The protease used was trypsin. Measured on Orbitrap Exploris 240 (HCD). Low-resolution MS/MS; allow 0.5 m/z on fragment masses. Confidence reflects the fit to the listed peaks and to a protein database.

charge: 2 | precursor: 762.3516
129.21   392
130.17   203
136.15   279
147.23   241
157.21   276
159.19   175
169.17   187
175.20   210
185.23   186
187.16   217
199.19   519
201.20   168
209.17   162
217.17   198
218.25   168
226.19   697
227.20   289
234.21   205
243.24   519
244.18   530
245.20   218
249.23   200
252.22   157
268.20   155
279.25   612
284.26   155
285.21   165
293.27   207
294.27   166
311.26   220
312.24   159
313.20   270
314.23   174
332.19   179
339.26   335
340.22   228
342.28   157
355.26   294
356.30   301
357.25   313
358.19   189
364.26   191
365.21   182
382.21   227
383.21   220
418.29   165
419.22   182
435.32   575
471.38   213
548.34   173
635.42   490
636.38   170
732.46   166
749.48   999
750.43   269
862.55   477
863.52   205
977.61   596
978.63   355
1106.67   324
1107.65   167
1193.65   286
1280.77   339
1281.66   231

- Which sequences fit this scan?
    ENSSEDINSIRPY [99%]

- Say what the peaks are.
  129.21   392 ?
130.17   203 ?
136.15   279 Y immonium
147.23   241 ?
157.21   276 ?
159.19   175 ?
169.17   187 ?
175.20   210 ?
185.23   186 ?
187.16   217 ?
199.19   519 ?
201.20   168 ?
209.17   162 ?
217.17   198 ?
218.25   168 ?
226.19   697 b2-H2O
227.20   289 ?
234.21   205 ?
243.24   519 ?
244.18   530 b2
245.20   218 ?
249.23   200 ?
252.22   157 ?
268.20   155 ?
279.25   612 y2
284.26   155 ?
285.21   165 ?
293.27   207 ?
294.27   166 ?
311.26   220 ?
312.24   159 ?
313.20   270 b3-H2O
314.23   174 ?
332.19   179 ?
339.26   335 ?
340.22   228 ?
342.28   157 ?
355.26   294 ?
356.30   301 ?
357.25   313 ?
358.19   189 ?
364.26   191 ?
365.21   182 ?
382.21   227 ?
383.21   220 ?
418.29   165 b4 or y3-NH3
419.22   182 ?
435.32   575 y3
471.38   213 ?
548.34   173 y4
635.42   490 y5
636.38   170 y5 isotope
732.46   166 y6-NH3
749.48   999 y6
750.43   269 y6 isotope
862.55   477 y7
863.52   205 y7 isotope
977.61   596 y8
978.63   355 y8 isotope
1106.67   324 y9
1107.65   167 y9 isotope
1193.65   286 y10
1280.77   339 y11
1281.66   231 y11 isotope

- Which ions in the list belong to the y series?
  y2, y3, y4, y5, y6, y7, y8, y9, y10 and y11.

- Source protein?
  CDK5 regulatory subunit-associated protein 3 (727480, A0A7M7LMA2), residues 465 to 477.